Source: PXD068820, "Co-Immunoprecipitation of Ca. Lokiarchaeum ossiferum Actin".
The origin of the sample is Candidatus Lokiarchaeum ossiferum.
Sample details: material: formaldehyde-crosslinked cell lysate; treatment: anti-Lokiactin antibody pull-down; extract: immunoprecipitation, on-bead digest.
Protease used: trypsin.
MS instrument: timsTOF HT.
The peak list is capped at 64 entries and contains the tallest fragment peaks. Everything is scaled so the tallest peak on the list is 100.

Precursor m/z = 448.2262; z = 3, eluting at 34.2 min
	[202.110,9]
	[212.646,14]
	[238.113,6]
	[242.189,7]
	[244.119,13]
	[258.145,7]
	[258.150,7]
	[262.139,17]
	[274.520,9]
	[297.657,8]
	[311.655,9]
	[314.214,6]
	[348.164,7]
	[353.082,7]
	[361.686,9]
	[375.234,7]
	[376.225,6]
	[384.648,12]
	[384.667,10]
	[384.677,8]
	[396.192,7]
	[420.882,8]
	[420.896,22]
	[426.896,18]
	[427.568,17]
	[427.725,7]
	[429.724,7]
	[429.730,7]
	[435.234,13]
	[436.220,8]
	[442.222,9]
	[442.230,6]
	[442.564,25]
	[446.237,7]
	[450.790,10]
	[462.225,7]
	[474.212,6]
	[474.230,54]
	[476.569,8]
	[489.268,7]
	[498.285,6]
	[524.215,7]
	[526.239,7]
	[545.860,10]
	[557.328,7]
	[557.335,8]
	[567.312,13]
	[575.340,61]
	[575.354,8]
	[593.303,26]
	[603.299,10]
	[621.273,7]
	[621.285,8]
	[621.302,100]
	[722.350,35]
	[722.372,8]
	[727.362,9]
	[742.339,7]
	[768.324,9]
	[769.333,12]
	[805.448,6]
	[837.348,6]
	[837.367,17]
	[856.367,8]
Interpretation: TRSEFM(+15.99)SLIKD
Certainty: 90%
Elemental formula: C57H95N15O20S
Share of listed intensity explained: 45%
Cleavages seen: 4 of 10
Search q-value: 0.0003
From protein: GTP cyclohydrolase 1 (folE, A0ABY6HWY0)
Location: 170-180
Annotation: 621.30 b5 | 575.34 y5 | 474.23 b4 | 593.30 a5 | 426.90 prec-CH4SO(3+) | 262.14 y2 | 435.23 y7(2+) | 603.30 b5-H2O | 384.67 b6(2+) | 442.22 prec-H2O(3+) | 768.32 b6 | 361.69 y6(2+) | 722.37 y6 | 557.33 y5-H2O | 446.24 a4 | 805.45 y7-CH4SO | 837.35 b7-H2O